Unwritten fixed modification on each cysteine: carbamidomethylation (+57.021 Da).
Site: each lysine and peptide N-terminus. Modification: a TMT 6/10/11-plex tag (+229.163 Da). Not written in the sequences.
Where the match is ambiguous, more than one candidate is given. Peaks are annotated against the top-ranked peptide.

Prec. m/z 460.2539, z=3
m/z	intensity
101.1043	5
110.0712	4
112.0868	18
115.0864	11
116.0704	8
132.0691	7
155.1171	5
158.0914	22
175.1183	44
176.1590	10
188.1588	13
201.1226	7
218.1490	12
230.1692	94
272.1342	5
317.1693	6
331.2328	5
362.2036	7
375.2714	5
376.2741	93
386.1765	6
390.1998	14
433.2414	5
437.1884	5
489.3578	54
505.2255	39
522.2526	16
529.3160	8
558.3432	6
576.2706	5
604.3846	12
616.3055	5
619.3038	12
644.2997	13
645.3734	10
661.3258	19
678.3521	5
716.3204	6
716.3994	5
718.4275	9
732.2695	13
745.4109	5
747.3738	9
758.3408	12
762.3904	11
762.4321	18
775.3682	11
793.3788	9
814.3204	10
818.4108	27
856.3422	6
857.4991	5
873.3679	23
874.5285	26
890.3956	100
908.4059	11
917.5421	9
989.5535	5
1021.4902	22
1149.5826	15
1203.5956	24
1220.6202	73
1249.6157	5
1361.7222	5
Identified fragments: y1 +K = 376.2741 | y2 +I = 489.3578 | y3 +D = 604.3846 | y4 +N = 718.4275 | y5 +R = 874.5285 | y6 +D = 989.5535 | b1 +C = 390.1998 | b2 +D = 505.2255 | b3 +R = 661.3258 | b4 +N = 775.3682 | b5 +D = 890.3956 | y5-NH3 = 857.4991 | b3-NH3 = 644.2997 | b4-NH3 = 758.3408 | b5-NH3 = 873.3679 | b5-NH3++ = 437.1884 | a1 = 362.2036 | a4 = 747.3738 | internal DR = 272.1342 | internal DRN = 386.1765 | R-NH3 immonium = 112.0868 | intact tag = 230.1692
Proposed peptide: CDRNDIK (prob. 99%)
Mods: only the fixed ones
Formula: C51[13C]8H101N15[15N]2O18S
Theoretical neutral mass: 1377.7440 Da
Precursor mass error: -3.0 ppm
Share of listed intensity explained: 53%
Bond coverage: 6 of 6
Protein: UMOD/GP2/OIT3-like D8C domain-containing protein (NEMVEDRAFT_v1g242253, A7S1S9)
Residues: 467-473

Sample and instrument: Sample origin: Nematostella vectensis. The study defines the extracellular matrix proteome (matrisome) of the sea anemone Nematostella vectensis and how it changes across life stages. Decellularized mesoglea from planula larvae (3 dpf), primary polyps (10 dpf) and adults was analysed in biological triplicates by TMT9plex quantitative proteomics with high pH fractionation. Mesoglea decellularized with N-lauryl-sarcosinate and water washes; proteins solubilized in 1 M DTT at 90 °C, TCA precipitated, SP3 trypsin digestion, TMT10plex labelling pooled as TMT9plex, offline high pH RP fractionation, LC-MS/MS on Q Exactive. The sample: material: decellularized mesoglea (extracellular matrix). The proteins had been digested by trypsin. MS/MS acquired on Q Exactive.